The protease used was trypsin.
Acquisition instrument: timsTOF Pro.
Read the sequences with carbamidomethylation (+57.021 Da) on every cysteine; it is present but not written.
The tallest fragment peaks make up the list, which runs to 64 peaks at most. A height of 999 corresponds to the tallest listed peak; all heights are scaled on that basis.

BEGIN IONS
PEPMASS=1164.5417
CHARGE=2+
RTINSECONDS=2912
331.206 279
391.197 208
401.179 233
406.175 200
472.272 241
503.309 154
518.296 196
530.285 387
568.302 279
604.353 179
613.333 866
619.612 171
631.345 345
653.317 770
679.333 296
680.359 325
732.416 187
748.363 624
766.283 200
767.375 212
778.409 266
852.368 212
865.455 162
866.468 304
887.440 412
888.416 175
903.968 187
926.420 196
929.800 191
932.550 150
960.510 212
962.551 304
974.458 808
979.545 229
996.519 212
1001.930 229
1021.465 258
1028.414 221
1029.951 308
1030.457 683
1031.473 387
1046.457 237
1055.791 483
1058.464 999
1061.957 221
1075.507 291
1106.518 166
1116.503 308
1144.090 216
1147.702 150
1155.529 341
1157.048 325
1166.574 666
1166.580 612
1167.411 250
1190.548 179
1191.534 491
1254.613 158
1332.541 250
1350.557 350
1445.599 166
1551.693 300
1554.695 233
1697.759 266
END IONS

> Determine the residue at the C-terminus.
Arginine, symbol R.

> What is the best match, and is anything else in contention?
VLGPYTFSICDTSSFSDYIR
How sure: 0.99
Competing matches: none in contention

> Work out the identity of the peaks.
613.33 [b6-H2O+] | 631.35 [b6+] | 653.32 [y5+] | 778.41 [b7+] | 865.46 [b8+] | 887.44 [y7+] | 960.51 [b9-H2O+] | 974.46 [y8+] | 1021.47 [y17-NH3++] | 1029.95 [y17++] | 1030.46 [y17++ isotope] | 1058.46 [y18++] | 1075.51 [y9+] | 1106.52 [y19-NH3++] | 1155.53 [precursor-H2O++] | 1190.55 [y10+] | 1332.54 [y11-H2O+] | 1350.56 [y11+] | 1697.76 [y14+]

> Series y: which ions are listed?
y5, y7, y8, y9, y10, y11, y14, y17 and y18.

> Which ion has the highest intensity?
That peak, m/z 1058.464, is y18++: the last 18 residues (GPYTFSICDTSSFSDYIR), charge 2+.

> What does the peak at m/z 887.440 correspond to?
m/z 887.440 is identified as y7+, representing the last 7 residues (SFSDYIR), charge 1+.

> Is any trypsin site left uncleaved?
Zero.